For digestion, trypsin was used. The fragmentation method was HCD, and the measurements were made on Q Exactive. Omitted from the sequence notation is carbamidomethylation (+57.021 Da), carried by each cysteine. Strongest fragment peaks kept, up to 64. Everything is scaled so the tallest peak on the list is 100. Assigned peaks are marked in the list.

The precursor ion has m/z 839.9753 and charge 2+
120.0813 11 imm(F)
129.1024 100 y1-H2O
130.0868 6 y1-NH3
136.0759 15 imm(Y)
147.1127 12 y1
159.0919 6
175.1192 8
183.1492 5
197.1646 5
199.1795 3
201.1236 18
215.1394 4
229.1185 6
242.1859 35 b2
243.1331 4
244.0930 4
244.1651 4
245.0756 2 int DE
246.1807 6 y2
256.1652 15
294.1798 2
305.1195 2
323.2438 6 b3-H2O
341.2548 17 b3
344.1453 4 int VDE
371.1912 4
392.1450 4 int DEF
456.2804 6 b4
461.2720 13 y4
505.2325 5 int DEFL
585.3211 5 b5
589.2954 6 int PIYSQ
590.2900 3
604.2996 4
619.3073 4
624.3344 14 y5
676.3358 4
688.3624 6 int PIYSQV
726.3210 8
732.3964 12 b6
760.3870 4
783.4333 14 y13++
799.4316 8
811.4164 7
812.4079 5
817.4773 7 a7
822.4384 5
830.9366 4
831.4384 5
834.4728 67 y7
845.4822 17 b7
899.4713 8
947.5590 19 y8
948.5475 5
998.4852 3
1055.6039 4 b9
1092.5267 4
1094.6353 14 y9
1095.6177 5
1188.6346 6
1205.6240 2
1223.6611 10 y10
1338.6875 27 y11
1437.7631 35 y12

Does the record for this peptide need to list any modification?
No reportable modification.

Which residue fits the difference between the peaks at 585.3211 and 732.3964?
Difference 147.0753, in line with phenylalanine (F) (residue mass 147.0684).

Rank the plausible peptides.
LKVDEFLPIYSQVK
Certainty: 0.99